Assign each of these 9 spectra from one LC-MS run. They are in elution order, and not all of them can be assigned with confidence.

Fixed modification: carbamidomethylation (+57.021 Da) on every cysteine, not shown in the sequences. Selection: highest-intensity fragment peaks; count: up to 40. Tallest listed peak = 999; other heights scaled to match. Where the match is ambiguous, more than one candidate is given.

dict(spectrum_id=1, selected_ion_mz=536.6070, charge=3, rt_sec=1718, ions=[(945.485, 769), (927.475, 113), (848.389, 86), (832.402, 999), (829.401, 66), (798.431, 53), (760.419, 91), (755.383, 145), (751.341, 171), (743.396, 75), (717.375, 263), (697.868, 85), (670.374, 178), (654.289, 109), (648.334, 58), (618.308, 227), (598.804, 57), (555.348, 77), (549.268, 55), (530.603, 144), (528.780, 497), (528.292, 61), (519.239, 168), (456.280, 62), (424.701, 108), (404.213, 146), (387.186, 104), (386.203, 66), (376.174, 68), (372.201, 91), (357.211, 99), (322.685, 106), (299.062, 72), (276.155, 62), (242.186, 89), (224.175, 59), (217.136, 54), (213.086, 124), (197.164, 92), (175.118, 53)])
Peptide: QGHRPIAPPPYCSK
Estimated confidence: 60%
Not ruled out: something unlisted 40%
Assigned peaks: 654.29: y5, 751.34: y6, 376.17: y6++, 848.39: y7, 424.70: y7++, 760.42: b7, 743.40: b7-NH3, 372.20: b7-NH3++, 530.60: p-H2O+++
Looks chimeric with: KLDVVDQEK, charge 2, m/z 537.29; its peaks: 242.19: b2, 276.16: y2, 357.21: b3, 404.21: y3, 456.28: b4, 519.24: y4, 555.35: b5, 618.31: y5, 670.37: b6, 717.38: y6, 798.43: b7, 832.40: y7, 927.48: b8, 945.49: y8

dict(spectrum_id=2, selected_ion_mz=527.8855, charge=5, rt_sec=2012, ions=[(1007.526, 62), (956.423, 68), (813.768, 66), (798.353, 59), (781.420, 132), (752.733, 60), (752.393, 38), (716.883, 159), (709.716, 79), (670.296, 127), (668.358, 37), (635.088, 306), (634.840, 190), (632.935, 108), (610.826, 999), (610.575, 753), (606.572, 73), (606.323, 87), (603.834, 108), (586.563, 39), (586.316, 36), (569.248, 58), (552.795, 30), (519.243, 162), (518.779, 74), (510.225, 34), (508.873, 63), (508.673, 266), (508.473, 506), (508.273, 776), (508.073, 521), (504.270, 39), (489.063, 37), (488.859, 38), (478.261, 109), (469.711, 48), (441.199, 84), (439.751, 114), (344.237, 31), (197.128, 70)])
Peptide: VPPSQPRPESKPESQIPPQRPQR
Estimated confidence: 90%
Modifications: none; Error: -3.0 ppm; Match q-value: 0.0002; Order not fixed by the main ion series: R7-K11, S14-I16, P17-R23
Assigned peaks: 439.75: y7++, 603.83: y10++, 668.36: y11++, 716.88: y12++, 478.26: y12+++, 709.72: y18+++, 752.39: y19+++, 781.42: y20+++, 813.77: y21+++, 508.07: y22^5, 197.13: b2, 606.32: b6, 508.27: y22^5 iso1, 508.47: y22^5 iso2, 508.67: y22^5 iso3, 752.73: y19+++ iso1
Looks chimeric with: VGTQTFCSR, charge 2, m/z 528.25; its peaks: 569.25: y4, 670.30: y5, 798.35: y6, 956.42: y8

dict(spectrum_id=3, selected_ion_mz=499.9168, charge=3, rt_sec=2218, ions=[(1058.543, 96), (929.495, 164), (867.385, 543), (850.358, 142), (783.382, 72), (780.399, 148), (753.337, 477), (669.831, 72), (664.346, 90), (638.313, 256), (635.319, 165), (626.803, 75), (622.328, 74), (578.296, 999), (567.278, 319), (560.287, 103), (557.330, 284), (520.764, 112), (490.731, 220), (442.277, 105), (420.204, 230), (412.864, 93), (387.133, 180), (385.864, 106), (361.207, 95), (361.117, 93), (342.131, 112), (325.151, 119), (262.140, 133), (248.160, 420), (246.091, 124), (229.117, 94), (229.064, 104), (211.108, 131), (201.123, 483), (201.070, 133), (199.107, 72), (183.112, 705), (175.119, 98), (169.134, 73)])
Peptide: EVNPEDEKPVVDK
Estimated confidence: 99%
Modifications: none; Error: -4.9 ppm; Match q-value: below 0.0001; Order not fixed by the main ion series: E1-V2, D6-K8, P9-V10, D12-K13
Assigned peaks: 262.14: y2, 361.21: y3, 557.33: y5, 929.50: y8, 1058.54: y9, 578.30: y10++, 635.32: y11++, 229.12: b2, 520.76: y9-H2O++, 626.80: y11-NH3++, 211.11: b2-H2O, 325.15: b3-H2O, 201.12: a2, 342.13: int PED

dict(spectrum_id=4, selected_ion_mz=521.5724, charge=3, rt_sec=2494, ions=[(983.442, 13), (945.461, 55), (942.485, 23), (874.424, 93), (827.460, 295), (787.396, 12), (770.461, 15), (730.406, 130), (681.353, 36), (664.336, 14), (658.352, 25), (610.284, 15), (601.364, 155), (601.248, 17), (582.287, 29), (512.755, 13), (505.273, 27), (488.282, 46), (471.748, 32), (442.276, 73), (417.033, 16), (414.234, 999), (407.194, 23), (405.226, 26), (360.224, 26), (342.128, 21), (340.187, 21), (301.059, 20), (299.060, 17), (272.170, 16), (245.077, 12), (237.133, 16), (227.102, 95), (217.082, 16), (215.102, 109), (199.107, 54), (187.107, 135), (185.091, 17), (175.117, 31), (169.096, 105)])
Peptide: DEVHVSDEFSKDR
Estimated confidence: 90%
Modifications: none; Error: -3.5 ppm; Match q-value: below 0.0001; Order not fixed by the main ion series: D1-E2, H4-V5, S6-F9, S10-D12
Assigned peaks: 175.12: y1, 505.27: y4, 983.44: y8, 610.28: y10++, 407.19: y10+++, 245.08: b2, 217.08: a2

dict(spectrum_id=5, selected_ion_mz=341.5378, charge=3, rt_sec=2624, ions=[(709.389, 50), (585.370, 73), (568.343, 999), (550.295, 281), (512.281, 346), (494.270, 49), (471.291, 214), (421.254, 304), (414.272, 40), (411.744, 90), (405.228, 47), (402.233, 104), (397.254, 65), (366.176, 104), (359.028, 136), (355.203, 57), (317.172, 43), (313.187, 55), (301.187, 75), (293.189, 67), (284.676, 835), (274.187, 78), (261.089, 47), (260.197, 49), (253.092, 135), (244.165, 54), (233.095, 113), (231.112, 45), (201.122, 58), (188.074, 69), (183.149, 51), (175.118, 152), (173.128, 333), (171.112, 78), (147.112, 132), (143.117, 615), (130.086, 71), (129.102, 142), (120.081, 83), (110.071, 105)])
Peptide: SILGLHPASK
Estimated confidence: 90%
Modifications: none; Error: -0.4 ppm; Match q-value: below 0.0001; Order not fixed by the main ion series: S1-I2, G4-H6, P7-S9
Assigned peaks: 147.11: y1, 402.23: y4, 355.20: y7++, 411.74: y8++, 201.12: b2, 129.10: y1-H2O, 130.09: y1-NH3, 173.13: a2, 110.07: immonium H

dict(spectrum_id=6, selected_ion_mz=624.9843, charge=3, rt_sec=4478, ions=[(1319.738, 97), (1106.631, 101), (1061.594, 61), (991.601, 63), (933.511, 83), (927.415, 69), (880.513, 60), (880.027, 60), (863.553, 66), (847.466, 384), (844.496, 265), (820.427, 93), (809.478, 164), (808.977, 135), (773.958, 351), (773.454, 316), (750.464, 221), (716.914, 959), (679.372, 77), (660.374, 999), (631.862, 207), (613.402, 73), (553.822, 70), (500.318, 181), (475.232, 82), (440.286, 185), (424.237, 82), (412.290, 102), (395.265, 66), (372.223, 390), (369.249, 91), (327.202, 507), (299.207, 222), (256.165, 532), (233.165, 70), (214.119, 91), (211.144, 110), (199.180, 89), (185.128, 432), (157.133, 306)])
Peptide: NDDKTPQGAVPAYLLDR
Estimated confidence: 60%
Not ruled out: something unlisted 40%
Assigned peaks: 679.37: y5, 847.47: y7, 424.24: y7++, 927.42: b9
Looks chimeric with: LAAAILGGVDQIHIKPGAK, charge 3, m/z 624.71; its peaks: 185.13: b2, 256.17: b3, 327.20: b4, 372.22: y4, 440.29: b5, 500.32: y5, 613.40: y6, 750.46: y7, 991.60: y9, 1106.63: y10, 1319.74: y13

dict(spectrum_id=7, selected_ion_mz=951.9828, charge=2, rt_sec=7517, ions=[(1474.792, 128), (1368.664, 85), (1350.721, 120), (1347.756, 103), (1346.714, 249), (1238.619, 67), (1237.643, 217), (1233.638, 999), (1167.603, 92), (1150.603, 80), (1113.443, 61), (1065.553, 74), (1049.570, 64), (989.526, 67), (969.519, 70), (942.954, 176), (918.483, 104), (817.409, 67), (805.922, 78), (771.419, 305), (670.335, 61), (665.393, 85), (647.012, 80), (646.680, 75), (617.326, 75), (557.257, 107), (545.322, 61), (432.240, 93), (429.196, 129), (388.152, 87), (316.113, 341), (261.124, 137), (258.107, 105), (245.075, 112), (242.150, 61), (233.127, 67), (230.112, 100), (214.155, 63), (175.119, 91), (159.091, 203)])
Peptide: DEALQLPQDLDYLTIR
Estimated confidence: 90%
Modifications: none; Error: -11.8 ppm; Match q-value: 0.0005; Order not fixed by the main ion series: D1-E2, P7-D11, Y12-I15
Assigned peaks: 175.12: y1, 665.39: y5, 1233.64: y10, 617.33: y10++, 1346.71: y11, 1474.79: y12, 245.08: b2, 316.11: b3, 429.20: b4, 557.26: b5, 670.34: b6, 214.16: int LQ-CO, 242.15: int LQ

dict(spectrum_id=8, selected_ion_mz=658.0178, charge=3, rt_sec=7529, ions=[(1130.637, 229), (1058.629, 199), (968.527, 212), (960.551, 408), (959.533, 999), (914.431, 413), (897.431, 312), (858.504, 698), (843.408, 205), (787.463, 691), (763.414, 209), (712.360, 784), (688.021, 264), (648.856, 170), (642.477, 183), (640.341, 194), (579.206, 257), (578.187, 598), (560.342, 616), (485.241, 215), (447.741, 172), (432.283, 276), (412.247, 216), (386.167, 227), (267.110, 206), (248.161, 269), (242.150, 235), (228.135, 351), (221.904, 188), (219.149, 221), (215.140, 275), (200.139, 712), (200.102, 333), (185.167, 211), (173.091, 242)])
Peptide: NLQEQVMAVTAQVQALTK
Estimated confidence: 99%
Modifications: none; Error: -7.3 ppm; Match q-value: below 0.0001; Protein match: Neuroguidin (Ngdn, G3HDG3); Protein positions: 20-37; Protein's organism: Cricetulus griseus; Order not fixed by the main ion series: N1-L2, Q3-E4, Q5-V6, V9-T10, Q12-V13, A15-L16, T17-K18
Assigned peaks: 248.16: y2, 432.28: y4, 560.34: y5, 787.46: y7, 858.50: y8, 1058.63: y10, 228.14: b2, 485.24: b4, 712.36: b6, 843.41: b7, 914.43: b8, 897.43: b8-NH3, 200.14: a2, 173.09: int TA, 200.10: int AQ, 215.14: int LT, 242.15: int LQ, 386.17: int QEQ

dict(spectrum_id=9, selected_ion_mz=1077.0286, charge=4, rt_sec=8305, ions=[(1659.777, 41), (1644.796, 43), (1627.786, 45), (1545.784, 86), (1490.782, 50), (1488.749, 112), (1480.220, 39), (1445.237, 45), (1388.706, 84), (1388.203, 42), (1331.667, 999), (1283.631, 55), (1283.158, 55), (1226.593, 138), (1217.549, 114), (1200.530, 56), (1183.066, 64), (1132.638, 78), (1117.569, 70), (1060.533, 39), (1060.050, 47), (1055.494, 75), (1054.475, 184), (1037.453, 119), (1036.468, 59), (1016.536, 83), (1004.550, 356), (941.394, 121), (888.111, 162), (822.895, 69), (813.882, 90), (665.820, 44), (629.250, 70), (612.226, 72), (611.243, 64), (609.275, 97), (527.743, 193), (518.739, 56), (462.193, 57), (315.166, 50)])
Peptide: [Gln->pyro-Glu]-QQEQDPTNLYISNLPLSM[Oxidation]DEQELENMLKPFGQVISTR
Estimated confidence: 35%
Not ruled out: [Gln->pyro-Glu]-QQEQDP[Oxidation]TNLYISNLPLSMDEQELENMLKPFGQVISTR 25%; something unlisted 40%
The peaks do not settle the modification site.
Assigned peaks under the best match: 1004.55: y9, 1132.64: y10, 1060.05: y18++, 1117.57: y19++, 612.23: b5, 1037.45: b9, 1200.53: b10, 1627.79: b14

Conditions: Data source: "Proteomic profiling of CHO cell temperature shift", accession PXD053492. Taxon: Cricetulus griseus. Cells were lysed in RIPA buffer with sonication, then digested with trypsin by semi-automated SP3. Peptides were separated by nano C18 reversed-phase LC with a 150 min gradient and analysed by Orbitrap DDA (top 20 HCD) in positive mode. Sample details: strain: CHO-K1 (monoclonal antibody producing); material: cells; medium: SFM-II; treatment: temperature shift to 31 °C. The proteins had been digested by trypsin. Mass spectrometer Orbitrap Eclipse, fragmentation HCD.